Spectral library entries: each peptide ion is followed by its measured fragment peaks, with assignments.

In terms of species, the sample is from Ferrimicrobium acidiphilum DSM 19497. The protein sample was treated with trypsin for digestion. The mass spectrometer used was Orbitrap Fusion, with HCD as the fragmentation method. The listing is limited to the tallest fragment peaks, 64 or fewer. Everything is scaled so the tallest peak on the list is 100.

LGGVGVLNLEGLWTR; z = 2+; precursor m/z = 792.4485
{139.741, 2}
{157.097, 1} GV internal
{171.113, 4} b2
{173.398, 2}
{175.119, 4} y1
{186.124, 3}
{211.144, 1}
{214.119, 3} GGV internal
{225.160, 2}
{228.134, 17} b3
{256.166, 1} VGV internal
{270.181, 2} GVL internal
{271.140, 6} GGVG internal
{276.167, 5} y2
{282.182, 3}
{285.156, 2}
{285.193, 2}
{299.208, 23} a4
{313.187, 2} GVGV internal
{324.228, 2}
{327.203, 6} b4
{339.203, 3}
{342.214, 7}
{353.256, 2}
{356.229, 9} a5
{370.209, 9}
{381.250, 5}
{384.225, 11} b5
{438.272, 6}
{452.287, 2}
{455.299, 18} a6
{462.247, 11} y3
{465.282, 4} b6-H2O
{469.314, 2}
{483.293, 12} b6
{497.310, 4}
{551.354, 2}
{568.383, 4} a7
{575.331, 3} y4
{578.367, 3} b7-H2O
{580.310, 1}
{594.326, 1}
{596.377, 4} b7
{632.353, 27} y5
{665.402, 1}
{693.396, 3} b8-NH3
{710.420, 2} b8
{743.386, 1} y6-H2O
{761.396, 31} y6
{783.445, 5} precursor-H2O^2
{823.504, 3} b9
{874.479, 25} y7
{971.493, 4} y8-NH3
{988.522, 68} y8
{1084.583, 4} y9-NH3
{1101.605, 100} y9
{1112.573, 4}
{1200.674, 19} y10
{1240.674, 3} y11-NH3
{1257.694, 79} y11
{1257.952, 1}
{1356.761, 2} y12
{1413.790, 2} y13
{1470.804, 3} y14
Certainty: 99%

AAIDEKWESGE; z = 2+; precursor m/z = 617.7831
{112.051, 10}
{115.087, 22} a2
{122.551, 5}
{129.102, 11}
{130.050, 10} y1-H2O
{132.671, 6}
{143.081, 19} b2
{148.060, 20} y1
{157.134, 9}
{169.202, 8}
{173.390, 51}
{187.072, 7} y2-H2O
{201.125, 9} ID-CO internal
{201.191, 9}
{205.082, 24} y2
{229.119, 10} ID internal
{232.839, 7}
{256.167, 10} b3
{292.115, 16} y3
{546.744, 9} y9^2
{559.260, 11}
{589.225, 9} y5-H2O
{607.234, 10} y5
{672.343, 11}
{688.290, 13}
{735.334, 22} y6
{775.333, 10}
{801.374, 9}
{846.364, 13} y7-H2O
{864.383, 36} y7
{888.415, 12}
{961.402, 12} y8-H2O
{979.405, 100} y8
{1092.493, 33} y9
Certainty: 99%

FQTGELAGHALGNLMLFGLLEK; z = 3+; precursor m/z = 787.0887
{157.243, 3}
{165.102, 13}
{171.113, 11} LG internal
{172.148, 4}
{173.388, 35}
{173.407, 17}
{175.119, 5}
{185.546, 4}
{194.219, 4}
{219.148, 10}
{259.108, 9} b2-NH3
{271.329, 5}
{276.135, 21} b2
{288.203, 5}
{318.182, 33} LFG internal
{389.254, 10}
{417.252, 7}
{640.311, 5} b13-NH3^2
{648.384, 12}
{648.815, 5} b13^2
{702.831, 8}
{705.360, 7} b14^2
{706.418, 12} y6
{732.386, 5}
{775.411, 8}
{775.756, 7}
{777.424, 13}
{781.086, 9} precursor-H2O^3
{806.954, 8} y15^2
{814.897, 5}
{819.501, 14} y7
{848.164, 7}
{848.467, 11}
{850.436, 11}
{854.454, 6}
{854.664, 6}
{855.413, 6}
{858.927, 8}
{878.441, 9}
{878.693, 8}
{899.008, 8} y17^2
{935.498, 11}
{950.539, 14} y8
{964.511, 7}
{965.494, 7}
{983.518, 8} y19-NH3^2
{992.050, 23} y19^2
{993.035, 7}
{1042.567, 100} b20^2
{1106.562, 8}
{1234.684, 21} y11
{1347.765, 12} y12
{1418.804, 12} y13
Certainty: 99%

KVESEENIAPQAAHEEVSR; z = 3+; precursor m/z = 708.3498
{173.385, 6}
{173.403, 9}
{183.149, 3}
{226.118, 7} PQ internal
{228.171, 5} b2
{297.156, 7} APQ internal
{357.212, 8} b3
{361.219, 4} y3
{368.196, 5} APQA internal
{378.685, 10} y6^2
{408.688, 4} b7^2
{449.722, 3} y8^2
{451.234, 4}
{465.234, 7} b8^2
{490.262, 7} y4
{500.751, 4} b9^2
{562.279, 80} y10^2
{562.879, 4}
{573.285, 6} b5
{597.798, 27} y11^2
{619.305, 13} y5
{648.824, 4} b12^2
{654.340, 3} y12^2
{685.284, 3}
{693.688, 3}
{694.338, 3}
{697.011, 3}
{697.335, 4}
{702.341, 15}
{702.679, 41} precursor-NH3^3
{711.362, 6} y13^2
{711.865, 6} y13^2+i
{752.876, 5} b14^2
{756.363, 29} y6
{773.336, 4}
{775.883, 10} y14^2
{799.354, 7} b7-NH3
{816.375, 43} b7
{817.900, 4}
{827.401, 20} y7
{840.401, 3} y15^2
{840.900, 5} y15^2+i
{882.427, 5}
{883.920, 17} y16^2
{898.440, 19} y8
{901.448, 4}
{912.440, 4} b8-NH3
{929.458, 29} b8
{939.438, 7} y17-H2O^2
{948.443, 35} y17^2
{972.493, 4}
{982.487, 3} b9-H2O
{983.475, 3} b9-NH3
{997.977, 21} y18^2
{1000.497, 54} b9
{1003.972, 3}
{1009.444, 2}
{1026.498, 9} y9
{1106.517, 5} y10-NH3
{1123.552, 100} y10
{1194.587, 21} y11
{1225.616, 3} b11
{1367.687, 7} b13
{1436.700, 3}
Certainty: 99%

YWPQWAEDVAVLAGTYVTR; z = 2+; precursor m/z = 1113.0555
{173.382, 36}
{173.401, 100}
{226.119, 16}
{275.881, 10}
{281.052, 7}
{313.407, 9}
{559.274, 48}
{570.015, 9}
{641.680, 9}
{696.370, 13} y6
{767.402, 13} y7
{880.489, 23} y8
{938.490, 42} y17^2
{938.989, 80} y17^2+i
{979.563, 10} y9
{1032.021, 10}
{1050.594, 20} y10
{1149.663, 9} y11
{1214.533, 10}
{1264.687, 13} y12
{1393.714, 13} y13
{1464.777, 26} y14
{1650.850, 19} y15
{1875.937, 17} y17
Certainty: 99%